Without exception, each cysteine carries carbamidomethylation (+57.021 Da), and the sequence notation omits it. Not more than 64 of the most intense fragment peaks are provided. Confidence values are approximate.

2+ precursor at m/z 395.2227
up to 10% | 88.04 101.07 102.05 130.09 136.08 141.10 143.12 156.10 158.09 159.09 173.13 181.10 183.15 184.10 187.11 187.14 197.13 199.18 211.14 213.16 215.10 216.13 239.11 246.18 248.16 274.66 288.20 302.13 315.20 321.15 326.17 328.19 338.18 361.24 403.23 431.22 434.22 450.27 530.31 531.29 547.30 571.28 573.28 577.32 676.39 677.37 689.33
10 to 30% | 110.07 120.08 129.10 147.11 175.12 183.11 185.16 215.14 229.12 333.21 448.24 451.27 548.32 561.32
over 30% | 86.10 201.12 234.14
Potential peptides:
* DLLDVSK (confident, 99%)
Formula: C34H60N8O13
Neutral mass: 788.431 Da
Order not fixed by the main ion series: D1-L2
Peak annotations: imm. L/I at 86.10, a1 at 88.04, y1-H2O at 129.10, y1-NH3 at 130.09, y1 at 147.11, int. VS at 187.11, a2 at 201.12, int. DV at 215.10, y2-H2O at 216.13, b2 at 229.12, y2 at 234.14, int. DVS at 302.13, y3-H2O at 315.20, int. LDV at 328.19, y3 at 333.21, y4 at 448.24, y5 at 561.32

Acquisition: The sample was obtained from Zalophus californianus. Sample conditions: material: cerebrospinal fluid; setting: stranded animals in rehabilitation, collected post-mortem. Enzyme: trypsin. Spectrometer: Orbitrap Fusion Lumos.